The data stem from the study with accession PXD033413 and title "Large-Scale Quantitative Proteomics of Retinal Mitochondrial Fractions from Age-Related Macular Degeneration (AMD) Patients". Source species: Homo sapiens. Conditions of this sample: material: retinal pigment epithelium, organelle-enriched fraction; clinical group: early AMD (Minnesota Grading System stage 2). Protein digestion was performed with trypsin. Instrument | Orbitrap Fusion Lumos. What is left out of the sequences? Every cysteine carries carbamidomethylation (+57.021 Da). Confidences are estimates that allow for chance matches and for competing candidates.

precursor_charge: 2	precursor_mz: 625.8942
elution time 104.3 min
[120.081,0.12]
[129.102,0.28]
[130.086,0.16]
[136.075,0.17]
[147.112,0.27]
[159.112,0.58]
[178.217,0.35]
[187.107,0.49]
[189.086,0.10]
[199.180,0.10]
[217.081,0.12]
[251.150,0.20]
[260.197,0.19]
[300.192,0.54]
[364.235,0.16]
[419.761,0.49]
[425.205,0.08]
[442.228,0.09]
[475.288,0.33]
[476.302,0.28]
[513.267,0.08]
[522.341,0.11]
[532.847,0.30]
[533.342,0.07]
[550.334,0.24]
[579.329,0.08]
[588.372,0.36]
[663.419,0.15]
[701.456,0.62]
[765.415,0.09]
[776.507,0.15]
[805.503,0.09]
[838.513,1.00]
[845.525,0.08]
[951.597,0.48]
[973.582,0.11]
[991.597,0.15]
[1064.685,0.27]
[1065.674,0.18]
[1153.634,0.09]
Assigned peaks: {"147.112": "y1+ +K", "260.197": "y2+ +L", "475.288": "y4+ +SQ", "588.372": "y5+ +L", "701.456": "y6+ +L", "838.513": "y7+ +H", "419.761": "y7++", "951.597": "y8+ +L", "476.302": "y8++", "1064.685": "y9+ +I", "532.847": "y9++", "187.107": "b2+ +SV", "300.192": "b3+ +I", "550.334": "b5+ +LH", "663.419": "b6+ +L", "776.507": "b7+ +L", "991.597": "b9+ +SQ", "129.102": "y1-H2O+", "130.086": "y1-NH3+", "845.525": "b8-H2O+", "973.582": "b9-H2O+", "159.112": "a2+", "522.341": "a5+", "251.150": "internal LH", "364.235": "internal ILH"}
Peptide candidates:
- SVILHLLSQLK	99%
Theoretical neutral mass: 1249.7758 Da | Mass error: -1.6 ppm | Share of listed intensity explained: 81% | Cleavages seen: 8 of 10 | Source protein: Oxysterol-binding protein-related protein 11 (OSBPL11, Q9BXB4) | Location: 368-378 | Precursor neutral mass: 1249.774 Da